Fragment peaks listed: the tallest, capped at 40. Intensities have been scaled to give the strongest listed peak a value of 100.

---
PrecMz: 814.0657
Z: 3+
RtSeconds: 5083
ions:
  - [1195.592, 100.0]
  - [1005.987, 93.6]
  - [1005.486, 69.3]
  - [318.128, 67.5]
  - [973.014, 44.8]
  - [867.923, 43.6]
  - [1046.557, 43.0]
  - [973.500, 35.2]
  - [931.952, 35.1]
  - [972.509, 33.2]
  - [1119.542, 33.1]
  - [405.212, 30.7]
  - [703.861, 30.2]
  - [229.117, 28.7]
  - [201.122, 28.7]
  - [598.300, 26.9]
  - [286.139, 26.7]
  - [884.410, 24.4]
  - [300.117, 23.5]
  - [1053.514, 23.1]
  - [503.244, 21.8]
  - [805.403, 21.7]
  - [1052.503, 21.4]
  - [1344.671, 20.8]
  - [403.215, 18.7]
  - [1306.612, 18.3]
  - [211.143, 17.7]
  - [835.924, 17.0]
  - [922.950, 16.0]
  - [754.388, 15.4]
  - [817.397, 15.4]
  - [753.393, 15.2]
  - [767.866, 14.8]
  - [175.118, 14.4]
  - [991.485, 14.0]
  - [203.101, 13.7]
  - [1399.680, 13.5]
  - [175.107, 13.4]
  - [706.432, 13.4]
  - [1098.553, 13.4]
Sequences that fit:
1) TTDIFQTVDLWEGKDM[Oxidation]AAVQR (99%)
Modified residues: oxidation on M16
Formula: C106H166N28O36S
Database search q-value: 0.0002
Protein: Transgelin-3 (TAGLN3, Q9UI15)
Protein's organism: Homo sapiens
Order not fixed by the main ion series: D9-L10, W11-E12, G13-Q20
Fragment assignments: 175.107 (a2), 175.118 (y1), 203.101 (b2), 300.117 (b3-H2O), 318.128 (b3), 767.866 (y13^2+), 817.397 (y14^2+), 835.924 (y15-CH4SO^2+), 867.923 (y15^2+), 922.950 (y16-H2O^2+), 931.952 (y16^2+), 991.485 (y9), 1005.486 (y17^2+), 1005.987 (y17^2+ iso1), 1053.514 (y18-NH3^2+), 1119.542 (y19^2+), 1306.612 (y11)

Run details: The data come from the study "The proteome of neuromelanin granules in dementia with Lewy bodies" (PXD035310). The biological material was derived from Homo sapiens. Exploratory study of the proteome of neuromelanin granules and the surrounding substantia nigra tissue, isolated by laser microdissection from post-mortem brains of dementia with Lewy bodies cases and healthy controls. Global label-free data-dependent proteomics was validated by targeted parallel reaction monitoring. Cleavage enzyme: trypsin. Instrument used: Orbitrap Fusion Lumos. Fragmentation used: HCD.